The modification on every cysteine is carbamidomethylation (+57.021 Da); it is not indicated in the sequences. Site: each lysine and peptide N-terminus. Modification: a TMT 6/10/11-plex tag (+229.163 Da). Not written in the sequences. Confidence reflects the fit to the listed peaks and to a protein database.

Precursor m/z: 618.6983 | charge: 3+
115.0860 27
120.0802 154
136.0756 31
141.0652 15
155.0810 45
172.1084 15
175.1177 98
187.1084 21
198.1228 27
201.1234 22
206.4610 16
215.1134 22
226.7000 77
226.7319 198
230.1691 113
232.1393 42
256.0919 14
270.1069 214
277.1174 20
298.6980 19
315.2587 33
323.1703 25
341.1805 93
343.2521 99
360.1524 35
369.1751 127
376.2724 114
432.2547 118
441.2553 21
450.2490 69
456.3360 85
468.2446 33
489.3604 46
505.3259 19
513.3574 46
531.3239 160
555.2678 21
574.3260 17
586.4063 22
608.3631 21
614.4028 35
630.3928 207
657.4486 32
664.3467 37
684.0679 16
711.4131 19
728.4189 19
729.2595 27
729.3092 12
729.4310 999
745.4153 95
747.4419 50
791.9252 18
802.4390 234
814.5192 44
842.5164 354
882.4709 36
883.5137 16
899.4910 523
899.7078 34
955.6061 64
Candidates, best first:
- LLGTDLLPGDVVSIGR [99%]
Modifications: only the fixed ones
Chemical formula: C80[13C]4H145N20[15N]O25
Mass error: -5.1 ppm
Share of listed intensity explained: 76%
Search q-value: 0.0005
Residues whose order the peaks leave open: S13-I14
Explained peaks:
115.0860 27 ?
120.0802 154 ?
136.0756 31 ?
141.0652 15 ?
155.0810 45 int(PG)
172.1084 15 ?
175.1177 98 y1
187.1084 21 int(VS)
198.1228 27 ?
201.1234 22 int(SI)
206.4610 16 ?
215.1134 22 y2-NH3
226.7000 77 ?
226.7319 198 ?
230.1691 113 whole tag
232.1393 42 y2
256.0919 14 ?
270.1069 214 int(PGD)
277.1174 20 ?
298.6980 19 ?
315.2587 33 a1
323.1703 25 ?
341.1805 93 ?
343.2521 99 b1
360.1524 35 ?
369.1751 127 int(PGDV)
376.2724 114 ?
432.2547 118 y4
441.2553 21 ?
450.2490 69 y9 2+
456.3360 85 b2
468.2446 33 int(PGDVV)
489.3604 46 ?
505.3259 19 ?
513.3574 46 b3
531.3239 160 y5
555.2678 21 int(PGDVVS)
574.3260 17 ?
586.4063 22 a4
608.3631 21 ?
614.4028 35 b4
630.3928 207 y6
657.4486 32 ?
664.3467 37 ?
684.0679 16 ?
711.4131 19 b5-H2O
728.4189 19 ?
729.2595 27 ?
729.3092 12 ?
729.4310 999 b5
745.4153 95 y7
747.4419 50 ?
791.9252 18 ?
802.4390 234 y8
814.5192 44 a6
842.5164 354 b6
882.4709 36 y9-NH3
883.5137 16 ?
899.4910 523 y9
899.7078 34 ?
955.6061 64 b7

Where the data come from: The sample was obtained from Arabidopsis thaliana. Sample details: material: whole seedlings. The proteins had been digested by trypsin. The peptide ions were fragmented by HCD; the mass spectrometer was Q Exactive.